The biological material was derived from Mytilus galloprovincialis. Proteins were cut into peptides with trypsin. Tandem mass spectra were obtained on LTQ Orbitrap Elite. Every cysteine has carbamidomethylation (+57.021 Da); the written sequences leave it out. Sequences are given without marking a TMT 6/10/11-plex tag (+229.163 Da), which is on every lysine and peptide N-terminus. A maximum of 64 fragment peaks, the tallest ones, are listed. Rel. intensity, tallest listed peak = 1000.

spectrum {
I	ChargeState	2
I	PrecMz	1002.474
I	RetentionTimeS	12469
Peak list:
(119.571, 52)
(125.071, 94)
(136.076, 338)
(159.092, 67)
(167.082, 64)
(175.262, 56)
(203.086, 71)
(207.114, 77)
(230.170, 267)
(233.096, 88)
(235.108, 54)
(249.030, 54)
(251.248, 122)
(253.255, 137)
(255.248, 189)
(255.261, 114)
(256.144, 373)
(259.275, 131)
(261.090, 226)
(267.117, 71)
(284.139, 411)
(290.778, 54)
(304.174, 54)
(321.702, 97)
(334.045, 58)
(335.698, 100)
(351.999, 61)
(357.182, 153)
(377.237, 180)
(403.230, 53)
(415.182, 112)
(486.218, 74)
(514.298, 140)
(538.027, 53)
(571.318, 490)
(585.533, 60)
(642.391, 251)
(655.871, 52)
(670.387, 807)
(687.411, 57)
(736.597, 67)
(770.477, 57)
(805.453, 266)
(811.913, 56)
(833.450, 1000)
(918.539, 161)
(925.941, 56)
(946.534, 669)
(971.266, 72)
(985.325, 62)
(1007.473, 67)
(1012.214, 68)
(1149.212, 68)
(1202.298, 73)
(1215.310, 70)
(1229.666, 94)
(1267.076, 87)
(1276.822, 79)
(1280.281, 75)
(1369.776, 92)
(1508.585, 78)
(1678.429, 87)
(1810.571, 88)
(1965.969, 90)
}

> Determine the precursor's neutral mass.
By the relation M = (m/z − 1.00728) × 2, M is 2002.933 Da.

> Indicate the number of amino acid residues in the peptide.
The peptide has 14 residues.

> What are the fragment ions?
mz,ion
136.076,immonium Y
159.092,immonium W
203.086,int(MA)
207.114,int(AY-CO)
230.170,tag ion
235.108,int(AY)
256.144,int(PW-CO)
261.090,y2-H2O
284.139,int(PW)
377.237,b1
415.182,int(PWM)
486.218,int(PWMA)
514.298,b2
571.318,b3
642.391,a4
670.387,b4
805.453,a5
833.450,b5
918.539,a6
946.534,b6
1229.666,b8

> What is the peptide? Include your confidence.
FHGVYLPWMAYMEM (prob. 99%)

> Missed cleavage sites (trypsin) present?
No.

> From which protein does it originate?
Vitellogenin (MGAL_10B083961, A0A8B6F3S5), residues 2215 to 2228.

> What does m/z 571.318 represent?
You are looking at b3 at m/z 571.318, which corresponds to the first 3 residues (FHG), charge 1+.

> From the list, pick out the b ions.
b1, b2, b3, b4, b5, b6 and b8.